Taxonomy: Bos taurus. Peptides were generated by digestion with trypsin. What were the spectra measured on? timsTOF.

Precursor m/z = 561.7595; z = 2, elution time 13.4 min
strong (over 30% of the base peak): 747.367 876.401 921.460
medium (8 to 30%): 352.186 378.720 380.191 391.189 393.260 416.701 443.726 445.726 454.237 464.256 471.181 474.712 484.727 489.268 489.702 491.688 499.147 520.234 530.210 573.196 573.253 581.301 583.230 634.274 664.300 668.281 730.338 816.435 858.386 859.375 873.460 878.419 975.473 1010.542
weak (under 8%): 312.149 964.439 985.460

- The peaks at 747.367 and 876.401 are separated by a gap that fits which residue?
  The interval measures 129.034 and matches glutamate (E), residue mass 129.043.

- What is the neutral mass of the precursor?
  Take the m/z, subtract 1.00728, multiply what remains by 2, and you get 1121.504 Da.

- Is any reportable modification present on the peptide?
  Yes, the following: oxidation on M1.

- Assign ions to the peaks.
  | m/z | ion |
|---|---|
| 391.189 | y3 |
| 520.234 | y4 |
| 634.274 | y5 |
| 747.367 | y6 |
| 876.401 | y7 |
| 975.473 | y8 |
| 730.338 | y6-NH3 |
| 858.386 | y7-H2O |
| 859.375 | y7-NH3 |

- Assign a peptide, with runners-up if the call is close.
  M[Oxidation]VEINESER, almost certain

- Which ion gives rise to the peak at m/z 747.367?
  It is y6 at m/z 747.367: the last 6 residues (INESER), charge 1+.

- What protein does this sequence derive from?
  L1 transposable element RRM domain-containing protein (A0ABI0P2I1), residues 113 to 121; number of other genes with the same peptide: 14.

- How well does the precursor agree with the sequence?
  The computed m/z is 561.7584; the error is therefore +1.9 ppm.

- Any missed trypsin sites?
  None were missed.